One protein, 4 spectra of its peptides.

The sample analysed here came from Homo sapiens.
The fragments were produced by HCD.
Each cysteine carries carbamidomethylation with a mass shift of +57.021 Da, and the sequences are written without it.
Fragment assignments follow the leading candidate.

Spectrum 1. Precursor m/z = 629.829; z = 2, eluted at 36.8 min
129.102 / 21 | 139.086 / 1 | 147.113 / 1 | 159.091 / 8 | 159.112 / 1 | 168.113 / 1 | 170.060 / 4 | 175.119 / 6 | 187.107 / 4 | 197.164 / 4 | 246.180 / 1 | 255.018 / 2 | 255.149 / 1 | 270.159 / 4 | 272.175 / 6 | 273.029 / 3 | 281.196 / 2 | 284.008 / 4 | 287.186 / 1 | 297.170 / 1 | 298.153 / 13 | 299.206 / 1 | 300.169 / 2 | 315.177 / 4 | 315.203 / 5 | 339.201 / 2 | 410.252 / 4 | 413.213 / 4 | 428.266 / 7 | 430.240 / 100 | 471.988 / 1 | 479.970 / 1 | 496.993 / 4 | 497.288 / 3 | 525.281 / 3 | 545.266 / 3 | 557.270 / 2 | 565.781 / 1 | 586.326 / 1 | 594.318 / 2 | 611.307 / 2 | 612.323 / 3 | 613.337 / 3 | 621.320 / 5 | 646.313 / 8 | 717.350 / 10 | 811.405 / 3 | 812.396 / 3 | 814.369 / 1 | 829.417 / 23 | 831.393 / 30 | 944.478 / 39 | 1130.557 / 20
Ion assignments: 175.119 -> y1; 430.240 -> y4; 545.266 -> y5; 646.313 -> y6; 717.350 -> y7; 831.393 -> y8; 944.478 -> y9; 1130.557 -> y10; 565.781 -> y10^2; 428.266 -> b3; 613.337 -> b5; 829.417 -> b7; 315.177 -> y3-H2O; 413.213 -> y4-NH3; 814.369 -> y8-NH3; 557.270 -> y10-NH3^2; 297.170 -> b2-H2O; 298.153 -> b2-NH3; 410.252 -> b3-H2O; 525.281 -> b4-NH3; 811.405 -> b7-H2O; 812.396 -> b7-NH3; 287.186 -> a2; 621.320 -> prec-NH3^2; 272.175 -> WI-CO internal; 300.169 -> WI internal; 159.091 -> imm. W
Peptide call: KWINATDPSAR (0.99)

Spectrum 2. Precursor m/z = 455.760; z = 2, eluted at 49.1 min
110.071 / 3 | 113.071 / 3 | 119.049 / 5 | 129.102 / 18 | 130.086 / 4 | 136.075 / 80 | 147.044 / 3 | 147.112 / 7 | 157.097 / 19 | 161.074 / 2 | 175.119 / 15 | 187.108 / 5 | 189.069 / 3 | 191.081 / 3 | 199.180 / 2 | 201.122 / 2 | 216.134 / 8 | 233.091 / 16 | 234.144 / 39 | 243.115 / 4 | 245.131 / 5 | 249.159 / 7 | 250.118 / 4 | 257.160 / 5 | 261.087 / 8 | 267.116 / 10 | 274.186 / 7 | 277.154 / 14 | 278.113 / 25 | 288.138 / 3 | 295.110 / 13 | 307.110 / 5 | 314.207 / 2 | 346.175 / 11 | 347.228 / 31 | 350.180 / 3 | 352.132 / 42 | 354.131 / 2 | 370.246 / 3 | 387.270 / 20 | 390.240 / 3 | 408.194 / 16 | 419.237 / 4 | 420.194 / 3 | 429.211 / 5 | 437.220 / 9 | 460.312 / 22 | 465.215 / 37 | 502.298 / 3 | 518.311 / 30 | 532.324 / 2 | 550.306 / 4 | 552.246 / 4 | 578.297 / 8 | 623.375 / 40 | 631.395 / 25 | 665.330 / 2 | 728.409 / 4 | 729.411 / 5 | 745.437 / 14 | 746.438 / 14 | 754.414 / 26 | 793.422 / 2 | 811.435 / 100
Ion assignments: 147.112 -> y1; 234.144 -> y2; 347.228 -> y3; 460.312 -> y4; 623.375 -> y5; 754.414 -> y6; 811.435 -> y7; 157.097 -> b2; 288.138 -> b3; 130.086 -> y1-NH3; 216.134 -> y2-H2O; 793.422 -> y7-H2O; 129.102 -> a2; 161.074 -> GM-CO internal; 189.069 -> GM internal; 201.122 -> IS internal; 249.159 -> YL-CO internal; 267.116 -> MY-CO internal; 277.154 -> YL internal; 295.110 -> MY internal; 314.207 -> LIS internal; 352.132 -> GMY internal; 390.240 -> YLI internal; 408.194 -> MYL internal; 465.215 -> GMYL internal; 136.075 -> imm. Y
Peptide call: VGMYLISK (0.90)

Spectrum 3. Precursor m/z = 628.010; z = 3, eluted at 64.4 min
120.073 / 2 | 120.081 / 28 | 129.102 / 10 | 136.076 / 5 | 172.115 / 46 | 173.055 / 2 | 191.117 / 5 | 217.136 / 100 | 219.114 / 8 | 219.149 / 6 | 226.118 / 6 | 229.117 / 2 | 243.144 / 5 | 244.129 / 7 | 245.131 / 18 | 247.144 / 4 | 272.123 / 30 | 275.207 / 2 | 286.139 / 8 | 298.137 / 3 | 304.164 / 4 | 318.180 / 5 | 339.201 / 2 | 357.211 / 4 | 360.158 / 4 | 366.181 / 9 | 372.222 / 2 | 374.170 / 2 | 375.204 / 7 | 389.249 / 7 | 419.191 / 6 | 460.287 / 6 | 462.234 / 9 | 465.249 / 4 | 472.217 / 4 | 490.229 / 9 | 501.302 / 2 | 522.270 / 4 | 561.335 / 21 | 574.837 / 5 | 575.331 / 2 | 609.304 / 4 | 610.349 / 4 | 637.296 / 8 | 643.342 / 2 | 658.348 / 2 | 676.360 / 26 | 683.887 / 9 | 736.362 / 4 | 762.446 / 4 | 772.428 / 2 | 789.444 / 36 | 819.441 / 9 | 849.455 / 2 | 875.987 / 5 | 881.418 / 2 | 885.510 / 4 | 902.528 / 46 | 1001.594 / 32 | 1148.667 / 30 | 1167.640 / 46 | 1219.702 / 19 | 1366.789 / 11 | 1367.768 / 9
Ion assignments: 275.207 -> y2; 389.249 -> y3; 460.287 -> y4; 561.335 -> y5; 676.360 -> y6; 789.444 -> y7; 902.528 -> y8; 1001.594 -> y9; 501.302 -> y9^2; 1148.667 -> y10; 574.837 -> y10^2; 1219.702 -> y11; 610.349 -> y11^2; 683.887 -> y12^2; 819.441 -> y15^2; 875.987 -> y16^2; 245.131 -> b2; 360.158 -> b3; 881.418 -> b8; 129.102 -> y1-H2O; 372.222 -> y3-NH3; 658.348 -> y6-H2O; 885.510 -> y8-NH3; 217.136 -> a2; 173.055 -> DG internal; 191.117 -> FA-CO internal; 219.114 -> FA internal; 219.149 -> VF-CO internal; 229.117 -> LD internal; 243.144 -> NK internal; 247.144 -> VF internal; 272.123 -> DGV internal; 286.139 -> LDG internal; 304.164 -> GVF internal; 318.180 -> VFA internal; 366.181 -> FAF internal; 375.204 -> GVFA internal; 419.191 -> DGVF internal; 465.249 -> VFAF internal; 120.081 -> imm. F
Peptide call: MLDGVFAFVLLDTANKK (0.99)

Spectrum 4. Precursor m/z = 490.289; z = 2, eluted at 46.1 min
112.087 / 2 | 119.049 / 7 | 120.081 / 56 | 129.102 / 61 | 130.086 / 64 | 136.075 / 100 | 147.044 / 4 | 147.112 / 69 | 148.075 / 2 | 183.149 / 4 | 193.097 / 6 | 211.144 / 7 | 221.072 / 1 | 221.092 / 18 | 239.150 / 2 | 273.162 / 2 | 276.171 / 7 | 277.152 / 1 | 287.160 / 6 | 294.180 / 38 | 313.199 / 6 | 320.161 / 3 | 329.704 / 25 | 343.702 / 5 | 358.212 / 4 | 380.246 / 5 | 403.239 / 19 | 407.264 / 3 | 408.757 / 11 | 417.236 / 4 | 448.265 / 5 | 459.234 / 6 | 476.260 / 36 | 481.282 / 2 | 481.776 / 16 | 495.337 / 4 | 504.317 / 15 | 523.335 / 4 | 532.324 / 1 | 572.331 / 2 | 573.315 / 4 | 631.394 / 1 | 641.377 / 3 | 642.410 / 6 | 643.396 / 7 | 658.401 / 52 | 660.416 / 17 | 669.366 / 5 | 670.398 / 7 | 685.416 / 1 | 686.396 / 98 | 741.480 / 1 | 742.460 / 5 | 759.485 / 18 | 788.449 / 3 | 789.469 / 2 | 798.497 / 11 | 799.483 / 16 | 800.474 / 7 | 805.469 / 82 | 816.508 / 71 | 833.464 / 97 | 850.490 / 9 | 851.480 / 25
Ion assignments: 147.112 -> y1; 294.180 -> y2; 407.264 -> y3; 504.317 -> y4; 660.416 -> y5; 759.485 -> y6; 380.246 -> y6^2; 816.508 -> y7; 408.757 -> y7^2; 221.092 -> b2; 320.161 -> b3; 476.260 -> b4; 573.315 -> b5; 287.160 -> b5^2; 686.396 -> b6; 343.702 -> b6^2; 833.464 -> b7; 417.236 -> b7^2; 129.102 -> y1-H2O; 130.086 -> y1-NH3; 276.171 -> y2-H2O; 277.152 -> y2-NH3; 643.396 -> y5-NH3; 742.460 -> y6-NH3; 799.483 -> y7-NH3; 459.234 -> b4-NH3; 669.366 -> b6-NH3; 193.097 -> a2; 448.265 -> a4; 658.401 -> a6; 805.469 -> a7; 481.282 -> prec-H2O^2; 481.776 -> prec-NH3^2; 183.149 -> PL-CO internal; 211.144 -> PL internal; 313.199 -> GVR internal; 358.212 -> PLF internal; 112.087 -> imm. R-NH3; 120.081 -> imm. F; 136.075 -> imm. Y
Peptide call: YGVRPLFK (0.99)

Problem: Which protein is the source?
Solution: Asparagine synthetase [glutamine-hydrolyzing] (ASNS, P08243).

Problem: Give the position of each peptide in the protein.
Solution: MLDGVFAFVLLDTANKK (116-132), YGVRPLFK (140-147), VGMYLISK (343-350), KWINATDPSAR (540-550).

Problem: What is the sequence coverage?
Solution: 8%, that is 44 of 561 residues.